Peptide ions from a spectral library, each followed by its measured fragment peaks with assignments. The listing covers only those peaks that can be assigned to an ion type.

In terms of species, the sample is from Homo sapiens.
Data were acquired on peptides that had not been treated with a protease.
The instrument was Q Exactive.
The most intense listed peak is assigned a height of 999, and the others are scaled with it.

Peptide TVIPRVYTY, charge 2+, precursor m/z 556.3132
136.076	54	imm Y
173.128	339	a2
182.081	56	y1
201.123	278	b2
283.128	35	y2
617.339	29	internal PRVYT
781.391	22	y6-NH3
798.411	999	y6
829.492	34	b7
893.480	26	y7-H2O
911.498	617	y7
930.545	41	b8
Probability: 0.99

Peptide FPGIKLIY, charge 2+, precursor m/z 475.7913
136.076	162	imm Y
182.081	377	y1
217.133	139	a2
245.128	70	b2
268.166	91	internal PGI
295.166	56	y2
355.270	45	internal IKL
396.260	129	internal PGIK
412.291	239	internal GIKL
509.344	247	internal PGIKL
536.343	102	y4
622.427	426	internal PGIKLI
628.415	40	a6
638.405	105	b6-H2O
656.414	162	b6
706.453	151	y6
741.503	152	a7
769.498	127	b7
803.503	999	y7
Probability: 0.98